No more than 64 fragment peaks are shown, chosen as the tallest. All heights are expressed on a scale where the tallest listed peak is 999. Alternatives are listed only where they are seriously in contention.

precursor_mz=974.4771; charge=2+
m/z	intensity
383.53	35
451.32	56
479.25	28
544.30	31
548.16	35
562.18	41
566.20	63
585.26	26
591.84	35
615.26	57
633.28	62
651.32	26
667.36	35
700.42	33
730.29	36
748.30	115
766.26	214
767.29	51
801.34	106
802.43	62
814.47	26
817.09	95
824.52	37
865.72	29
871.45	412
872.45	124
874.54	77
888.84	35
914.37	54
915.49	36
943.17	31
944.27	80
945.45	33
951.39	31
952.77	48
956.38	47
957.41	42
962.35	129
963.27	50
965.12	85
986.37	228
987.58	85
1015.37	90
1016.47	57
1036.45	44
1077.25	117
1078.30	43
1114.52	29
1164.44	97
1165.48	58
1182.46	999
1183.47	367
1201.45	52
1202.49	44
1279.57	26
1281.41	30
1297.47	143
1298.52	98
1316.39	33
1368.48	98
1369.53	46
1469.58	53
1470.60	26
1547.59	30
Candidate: TVDYTADPVN(deam)GFNAVVHK - 98%
Elemental formula: C87H130N22O29
Calculated monoisotopic mass: 1946.9374 Da
Bonds covered: 9 of 17
Neutral mass: 1946.940 Da
Order not fixed by the main ion series: T1-D3, P8-V9, N13-K18
Fragment matches:
ion	m/z
y11	1182.46
y8	871.45
y11 13C	1183.47
y9	986.37
b7	766.26
y12	1297.47
b9	962.35
y8 13C	872.45
b10	1077.25
b7-18	748.30
y12 13C	1298.52
y13	1368.48
y11-18	1164.44
y15^2	817.09
parent-18^2	965.12
b9-18	944.27
b6-18	633.28
y14	1469.58
b7 13C	767.29
b9 13C	963.27
y13 13C	1369.53
b10 13C	1078.30
b5-18	562.18
y6	667.36
y11^2	591.84
b9-18 13C	945.45
b15-18	1547.59
b12	1281.41
b4	479.25
y7	814.47
y12-18	1279.57
b6	651.32
y14 13C	1470.60

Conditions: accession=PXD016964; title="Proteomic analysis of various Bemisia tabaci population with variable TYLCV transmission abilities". Species: Bemisia tabaci. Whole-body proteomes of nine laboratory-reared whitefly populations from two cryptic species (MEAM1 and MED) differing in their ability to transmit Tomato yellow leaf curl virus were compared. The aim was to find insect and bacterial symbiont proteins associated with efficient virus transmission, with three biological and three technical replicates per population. Conditions of this sample: material: whole adult insects; medium: cotton seedlings. Peptides were produced with trypsin as the protease. The instrument in this experiment was LTQ Orbitrap Velos. Fragments were measured at unit resolution, so match them within 0.5 m/z.